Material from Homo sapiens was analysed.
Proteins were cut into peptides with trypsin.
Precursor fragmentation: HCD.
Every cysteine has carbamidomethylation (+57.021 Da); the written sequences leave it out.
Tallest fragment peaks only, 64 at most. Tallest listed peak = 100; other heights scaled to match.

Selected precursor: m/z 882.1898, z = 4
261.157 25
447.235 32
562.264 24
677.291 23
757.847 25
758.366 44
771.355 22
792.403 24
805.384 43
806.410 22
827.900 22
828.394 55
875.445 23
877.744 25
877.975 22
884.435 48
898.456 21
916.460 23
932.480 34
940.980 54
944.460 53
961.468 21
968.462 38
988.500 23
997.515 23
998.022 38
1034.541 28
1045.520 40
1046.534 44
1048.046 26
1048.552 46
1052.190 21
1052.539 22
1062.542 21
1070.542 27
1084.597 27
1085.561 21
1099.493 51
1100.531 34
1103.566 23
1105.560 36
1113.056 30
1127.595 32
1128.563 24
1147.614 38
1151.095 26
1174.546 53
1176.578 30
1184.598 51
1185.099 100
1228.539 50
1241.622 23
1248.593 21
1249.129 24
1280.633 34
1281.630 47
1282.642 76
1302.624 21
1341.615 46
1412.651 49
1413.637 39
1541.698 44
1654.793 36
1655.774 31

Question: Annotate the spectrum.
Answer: {"261.16": "y2 +NK", "447.24": "y3 +W", "562.26": "y4 +D", "677.29": "y5 +D", "805.38": "y6 +K", "968.46": "y7 +Y", "1099.49": "y8 +M", "1228.54": "y9 +E", "1341.62": "y10 +L", "1412.65": "y11 +A", "1541.70": "y12 +E", "771.36": "y12++", "1654.79": "y13 +L", "827.90": "y13++", "884.44": "y14++ +L", "940.98": "y15++ +L", "997.52": "y16++ +L", "1048.05": "y17++ +T", "1176.58": "y19++ +QE", "1052.19": "y25+++", "1128.56": "y28+++ +ASA", "944.46": "b9", "1045.52": "b10 +T", "1174.55": "b11 +E", "1302.62": "b12 +Q", "875.45": "y14-H2O++", "932.48": "y15-NH3++", "988.50": "y16-H2O++", "1103.57": "y18-H2O++", "1282.64": "y21-H2O++", "1413.64": "b13-H2O", "757.85": "b14-H2O++", "1048.55": "b19-H2O++", "998.02": "y16++ iso1"}

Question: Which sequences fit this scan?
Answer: AAASATREWTEQETLLLLEALEMYKDDWNK - 99%

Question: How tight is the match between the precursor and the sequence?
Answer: Since the calculated m/z is 882.1856, the error works out to +4.7 ppm.

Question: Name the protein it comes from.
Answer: SWI/SNF complex subunit SMARCC2 (SMARCC2, Q8TAQ2), residues 593 to 622.

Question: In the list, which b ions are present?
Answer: b9, b10, b11 and b12.

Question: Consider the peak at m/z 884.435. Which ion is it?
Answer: The peak at m/z 884.435 belongs to y14++, i.e. the last 14 residues (LLEALEMYKDDWNK), charge 2+.